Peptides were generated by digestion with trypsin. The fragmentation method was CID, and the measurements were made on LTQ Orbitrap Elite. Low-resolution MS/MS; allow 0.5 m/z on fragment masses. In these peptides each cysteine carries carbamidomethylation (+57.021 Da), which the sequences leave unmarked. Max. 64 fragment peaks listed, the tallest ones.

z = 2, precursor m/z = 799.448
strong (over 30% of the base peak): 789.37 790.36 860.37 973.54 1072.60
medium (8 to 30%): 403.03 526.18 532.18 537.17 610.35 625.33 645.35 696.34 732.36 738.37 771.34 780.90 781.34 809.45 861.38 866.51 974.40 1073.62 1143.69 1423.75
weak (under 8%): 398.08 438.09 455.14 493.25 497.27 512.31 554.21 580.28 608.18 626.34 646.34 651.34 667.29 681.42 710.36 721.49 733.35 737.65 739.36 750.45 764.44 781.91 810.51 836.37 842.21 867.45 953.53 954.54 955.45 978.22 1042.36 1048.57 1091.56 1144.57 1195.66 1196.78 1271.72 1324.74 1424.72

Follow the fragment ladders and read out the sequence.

The precursor sits at m/z 799.448 with charge 2+, so the neutral mass is 1596.881 Da.

y series, reading in from the C-terminus, initial value water plus a proton (19.018):
y? 403.03: +384.01 = a gap (residues unknown)
y? 532.18: +129.15 = E
y? 645.35: +113.17 = L/I
y? 732.36: +87.01 = S
y? 789.37: +57.01 = G
y? 860.37: +71.00 = A
y? 973.54: +113.17 = L/I
y? 1072.60: +99.06 = V
y? 1143.69: +71.09 = A
y? 1271.72: +128.03 = K/Q
Gap between the last y ion and the whole peptide (MH+): 326.17 = tentatively Y + Y

The b ladder begins at 1.007 (a proton) and is read from the N-terminus:
b? 455.14: +454.13 = a gap (residues unknown)
b? 526.18: +71.04 = A
b? 625.33: +99.15 = V
b? 738.37: +113.04 = L/I
b? 809.45: +71.08 = A
b? 866.51: +57.06 = G
b? 953.53: +87.02 = S
b? 1195.66: +242.13 = a mass that would fit E + L/I, or K/Q + N
b? 1423.75: +228.09 = a mass that would fit D + L/I, or E + V, or M + P, or N + N
Final b -> MH+ less water: 156.13 = R

What the steps support is [326.17](K/Q)AVLAGSLE[228.09]R; they leave the rest open. I and L are not distinguished.

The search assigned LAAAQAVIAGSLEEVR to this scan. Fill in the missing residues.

326.17 = LAAA (calculated 326.195)
228.09 = EV (calculated 228.111)
Whole peptide: calculated 1596.884 Da, measured 1596.881.

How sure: confident, 99%
Ion assignments: 403.03 [y3+ +EVR], 532.18 [y4+ +E], 645.35 [y5+ +L], 732.36 [y6+ +S], 789.37 [y7+ +G], 860.37 [y8+ +A], 973.54 [y9+ +I], 1072.60 [y10+ +V], 537.17 [y10++], 1143.69 [y11+ +A], 1271.72 [y12+ +Q], 455.14 [b5+], 526.18 [b6+ +A], 625.33 [b7+ +V], 738.37 [b8+ +I], 809.45 [b9+ +A], 866.51 [b10+ +G], 953.53 [b11+ +S], 1195.66 [b13+ +LE], 1423.75 [b15+ +EV], 771.34 [y7-H2O+], 955.45 [y9-H2O+], 721.49 [b8-NH3+], 1048.57 [b12-H2O+], 626.34 [b7+ isotope], 646.34 [y5+ isotope], 733.35 [y6+ isotope], 739.36 [b8+ isotope], 810.51 [b9+ isotope], 861.38 [y8+ isotope], 867.45 [b10+ isotope], 954.54 [b11+ isotope], 974.40 [y9+ isotope], 1073.62 [y10+ isotope], 1144.57 [y11+ isotope], 1196.78 [b13+ isotope], 1424.72 [b15+ isotope]